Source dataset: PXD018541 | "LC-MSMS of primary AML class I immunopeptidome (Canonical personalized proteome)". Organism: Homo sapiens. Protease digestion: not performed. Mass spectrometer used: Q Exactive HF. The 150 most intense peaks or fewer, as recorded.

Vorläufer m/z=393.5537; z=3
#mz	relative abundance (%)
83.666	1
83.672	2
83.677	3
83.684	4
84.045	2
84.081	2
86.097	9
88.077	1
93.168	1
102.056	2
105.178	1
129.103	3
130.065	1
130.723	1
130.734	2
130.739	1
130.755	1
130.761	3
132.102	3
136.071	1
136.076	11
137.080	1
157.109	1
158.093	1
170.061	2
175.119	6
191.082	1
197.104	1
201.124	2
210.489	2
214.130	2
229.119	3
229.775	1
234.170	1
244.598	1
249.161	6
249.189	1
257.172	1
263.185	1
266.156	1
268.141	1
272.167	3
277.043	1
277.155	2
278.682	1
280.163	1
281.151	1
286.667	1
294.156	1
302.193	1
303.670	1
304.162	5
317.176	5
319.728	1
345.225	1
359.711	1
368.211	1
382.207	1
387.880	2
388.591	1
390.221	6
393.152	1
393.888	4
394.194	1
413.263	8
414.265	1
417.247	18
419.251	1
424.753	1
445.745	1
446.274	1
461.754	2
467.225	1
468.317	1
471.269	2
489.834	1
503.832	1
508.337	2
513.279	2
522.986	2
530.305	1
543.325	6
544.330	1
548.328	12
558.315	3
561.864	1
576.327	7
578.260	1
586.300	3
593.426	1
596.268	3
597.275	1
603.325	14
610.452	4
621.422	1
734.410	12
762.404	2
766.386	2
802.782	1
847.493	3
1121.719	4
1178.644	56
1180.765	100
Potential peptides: {"GRAKYWLER": "near certain"}
Monoisotopic mass: 1177.6356 Da
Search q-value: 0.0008
Neutral mass: 1177.639 Da
Order not fixed by the main ion series: G1-R2, A3-K4
Assignments: 175.12 -> y1, 304.16 -> y2, 417.25 -> y3, 603.33 -> y4, 766.39 -> y5, 214.13 -> b2, 413.26 -> b4, 576.33 -> b5, 762.40 -> b6, 157.11 -> y1-18, 158.09 -> y1-17, 586.30 -> y4-17, 197.10 -> b2-17, 268.14 -> b3-17, 558.32 -> b5-18, 257.17 -> a3, 548.33 -> a5, 734.41 -> a6, 387.88 -> p-17^3+, 1178.64 -> p, 84.05 -> Imm-E-18, 84.08 -> Imm-K-17, 86.10 -> Imm-L/I, 102.06 -> Imm-E, 136.08 -> Imm-Y, 137.08 -> Imm-Y iso1, 414.27 -> b4 iso1